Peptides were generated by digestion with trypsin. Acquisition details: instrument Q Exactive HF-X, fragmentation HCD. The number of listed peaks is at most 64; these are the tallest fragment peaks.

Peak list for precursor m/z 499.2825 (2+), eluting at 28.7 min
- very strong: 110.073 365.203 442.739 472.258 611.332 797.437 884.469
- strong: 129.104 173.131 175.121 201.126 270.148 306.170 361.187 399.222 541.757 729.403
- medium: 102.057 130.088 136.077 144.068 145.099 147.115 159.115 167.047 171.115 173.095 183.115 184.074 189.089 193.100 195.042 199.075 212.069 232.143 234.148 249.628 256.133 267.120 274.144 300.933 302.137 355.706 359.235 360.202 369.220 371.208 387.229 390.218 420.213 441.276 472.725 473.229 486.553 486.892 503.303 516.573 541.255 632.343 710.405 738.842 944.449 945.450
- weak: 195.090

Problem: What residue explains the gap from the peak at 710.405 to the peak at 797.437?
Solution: Here the gap is 87.032, a match for serine (S) with its residue mass of 87.032.

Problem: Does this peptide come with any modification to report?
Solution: No, none.

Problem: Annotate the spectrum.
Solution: 110.073 imm(H) | 173.131 a2 | 175.121 y1 | 183.115 b2-H2O | 201.126 b2 | 249.628 y4²⁺ | 256.133 int SSV-H2O | 270.148 b3-H2O | 274.144 int SSV | 306.170 y5²⁺ | 355.706 y6²⁺ | 359.235 a4 | 361.187 y3 | 369.220 b4-H2O | 387.229 b4 | 390.218 y7-H2O²⁺ | 399.222 y7²⁺ | 442.739 y8²⁺ | 611.332 y5 | 710.405 y6 | 797.437 y7 | 884.469 y8

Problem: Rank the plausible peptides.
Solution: ISSVIHADR (99%)

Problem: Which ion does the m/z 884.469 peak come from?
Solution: That peak, m/z 884.469, is y8: the last 8 residues (SSVIHADR), charge 1+.

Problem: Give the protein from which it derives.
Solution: ABC transporter ATP-binding protein (KII88_01765, A0AB35FXC8, Leuconostoc gelidum), residues 526 to 534; number of other genes with the same peptide: 1.

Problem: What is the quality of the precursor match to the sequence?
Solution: From the calculated m/z, 499.2749, an error of +15.2 ppm follows.

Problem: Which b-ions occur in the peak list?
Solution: b2 and b4.